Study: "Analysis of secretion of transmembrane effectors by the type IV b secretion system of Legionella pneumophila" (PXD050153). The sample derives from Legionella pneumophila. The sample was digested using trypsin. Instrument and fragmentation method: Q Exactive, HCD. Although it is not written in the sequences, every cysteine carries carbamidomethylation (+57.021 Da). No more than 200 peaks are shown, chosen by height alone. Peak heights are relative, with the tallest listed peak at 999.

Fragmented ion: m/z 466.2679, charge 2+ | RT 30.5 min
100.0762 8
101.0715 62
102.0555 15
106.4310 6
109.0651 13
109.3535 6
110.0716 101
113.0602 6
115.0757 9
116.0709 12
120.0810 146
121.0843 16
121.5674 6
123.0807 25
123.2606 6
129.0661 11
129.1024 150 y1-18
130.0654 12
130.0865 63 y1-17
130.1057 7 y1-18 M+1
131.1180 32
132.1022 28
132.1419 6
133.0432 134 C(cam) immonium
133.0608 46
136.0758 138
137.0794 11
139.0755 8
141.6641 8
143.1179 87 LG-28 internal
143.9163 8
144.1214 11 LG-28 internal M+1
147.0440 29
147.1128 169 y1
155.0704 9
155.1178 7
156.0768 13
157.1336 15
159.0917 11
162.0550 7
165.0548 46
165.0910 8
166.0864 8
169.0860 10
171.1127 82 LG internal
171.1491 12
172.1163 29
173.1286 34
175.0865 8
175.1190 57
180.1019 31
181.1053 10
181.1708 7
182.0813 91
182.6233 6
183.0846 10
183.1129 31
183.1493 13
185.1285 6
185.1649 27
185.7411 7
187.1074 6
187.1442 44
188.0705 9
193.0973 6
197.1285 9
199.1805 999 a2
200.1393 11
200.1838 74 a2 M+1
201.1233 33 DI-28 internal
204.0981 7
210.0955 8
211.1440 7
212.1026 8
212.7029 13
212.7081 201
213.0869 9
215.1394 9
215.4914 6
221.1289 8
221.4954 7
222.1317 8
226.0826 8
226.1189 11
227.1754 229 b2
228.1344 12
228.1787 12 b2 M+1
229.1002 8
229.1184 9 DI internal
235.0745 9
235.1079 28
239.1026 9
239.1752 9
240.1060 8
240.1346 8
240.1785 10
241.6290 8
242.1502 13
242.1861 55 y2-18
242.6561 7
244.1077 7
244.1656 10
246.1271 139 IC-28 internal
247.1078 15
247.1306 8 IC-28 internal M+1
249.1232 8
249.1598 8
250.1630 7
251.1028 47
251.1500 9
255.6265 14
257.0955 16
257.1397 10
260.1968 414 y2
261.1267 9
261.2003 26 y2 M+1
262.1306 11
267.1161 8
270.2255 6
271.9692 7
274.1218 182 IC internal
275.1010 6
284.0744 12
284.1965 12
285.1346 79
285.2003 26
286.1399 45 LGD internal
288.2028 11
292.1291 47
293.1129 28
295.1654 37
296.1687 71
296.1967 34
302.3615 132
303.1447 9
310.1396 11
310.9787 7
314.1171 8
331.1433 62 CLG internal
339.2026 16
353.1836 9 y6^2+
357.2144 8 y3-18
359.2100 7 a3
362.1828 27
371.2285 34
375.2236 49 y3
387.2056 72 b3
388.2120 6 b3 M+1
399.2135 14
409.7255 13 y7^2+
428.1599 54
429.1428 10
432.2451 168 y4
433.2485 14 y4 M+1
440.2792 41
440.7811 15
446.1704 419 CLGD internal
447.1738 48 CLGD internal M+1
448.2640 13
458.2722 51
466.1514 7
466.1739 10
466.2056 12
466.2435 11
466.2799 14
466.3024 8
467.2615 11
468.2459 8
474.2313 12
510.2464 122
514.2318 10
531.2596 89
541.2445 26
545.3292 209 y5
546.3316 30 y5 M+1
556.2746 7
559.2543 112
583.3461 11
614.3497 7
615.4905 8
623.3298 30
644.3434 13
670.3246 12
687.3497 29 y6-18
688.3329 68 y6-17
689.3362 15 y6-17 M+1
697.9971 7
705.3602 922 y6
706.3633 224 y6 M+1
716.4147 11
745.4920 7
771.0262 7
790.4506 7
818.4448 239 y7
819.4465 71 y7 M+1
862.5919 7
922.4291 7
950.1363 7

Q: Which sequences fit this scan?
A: IICLGDIK (99%)

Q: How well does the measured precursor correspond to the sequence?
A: The m/z should be 466.2677 in theory, so the error is +0.4 ppm.